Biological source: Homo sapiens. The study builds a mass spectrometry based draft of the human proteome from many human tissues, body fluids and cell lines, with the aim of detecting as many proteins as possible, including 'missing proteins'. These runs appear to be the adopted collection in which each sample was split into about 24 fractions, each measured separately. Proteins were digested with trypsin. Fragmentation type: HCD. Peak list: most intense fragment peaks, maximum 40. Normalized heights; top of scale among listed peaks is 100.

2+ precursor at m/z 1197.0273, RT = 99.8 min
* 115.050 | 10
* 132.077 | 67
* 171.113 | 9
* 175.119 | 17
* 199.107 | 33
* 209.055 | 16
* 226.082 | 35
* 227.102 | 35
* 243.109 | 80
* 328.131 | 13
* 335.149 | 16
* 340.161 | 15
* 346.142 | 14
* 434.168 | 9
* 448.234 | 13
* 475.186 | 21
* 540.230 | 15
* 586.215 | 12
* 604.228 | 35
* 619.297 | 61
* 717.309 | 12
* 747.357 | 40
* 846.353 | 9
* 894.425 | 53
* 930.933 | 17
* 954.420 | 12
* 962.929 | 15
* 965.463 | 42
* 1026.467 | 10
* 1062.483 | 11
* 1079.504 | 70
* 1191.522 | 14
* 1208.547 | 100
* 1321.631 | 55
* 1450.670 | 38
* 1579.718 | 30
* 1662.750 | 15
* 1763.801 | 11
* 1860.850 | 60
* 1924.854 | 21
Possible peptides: {"NQPEPTM(+15.99)EEIENAFQGNLC(+57.02)R": "99%"}
Molecular formula: C98H153N29O37S2; Share of listed intensity explained: 87%; Source protein: Xanthine dehydrogenase/oxidase (XDH, P47989); Order taken from the database: N1-Q2, P5-M7, G16-N17
Fragment matches:
* 115.050 | 10 = ?
* 132.077 | 67 = ?
* 171.113 | 9 = int PT-CO
* 175.119 | 17 = y_1
* 199.107 | 33 = int PT
* 209.055 | 16 = ?
* 226.082 | 35 = b_2-NH3
* 227.102 | 35 = int PE
* 243.109 | 80 = b_2
* 328.131 | 13 = int PTM(+15.99)-H2O
* 335.149 | 16 = y_2
* 340.161 | 15 = b_3
* 346.142 | 14 = int PTM(+15.99)
* 434.168 | 9 = ?
* 448.234 | 13 = y_3
* 475.186 | 21 = int EPTM(+15.99)
* 540.230 | 15 = ?
* 586.215 | 12 = ?
* 604.228 | 35 = int PTM(+15.99)EE
* 619.297 | 61 = y_5
* 717.309 | 12 = int PTM(+15.99)EEI
* 747.357 | 40 = y_6
* 846.353 | 9 = ?
* 894.425 | 53 = y_7
* 930.933 | 17 = y_16-CH4SO++
* 954.420 | 12 = y_16-NH3++
* 962.929 | 15 = y_16++
* 965.463 | 42 = y_8
* 1026.467 | 10 = ?
* 1062.483 | 11 = y_9-NH3
* 1079.504 | 70 = y_9
* 1191.522 | 14 = y_10-NH3
* 1208.547 | 100 = y_10
* 1321.631 | 55 = y_11
* 1450.670 | 38 = y_12
* 1579.718 | 30 = y_13
* 1662.750 | 15 = y_14-CH4SO
* 1763.801 | 11 = y_15-CH4SO
* 1860.850 | 60 = y_16-CH4SO
* 1924.854 | 21 = y_16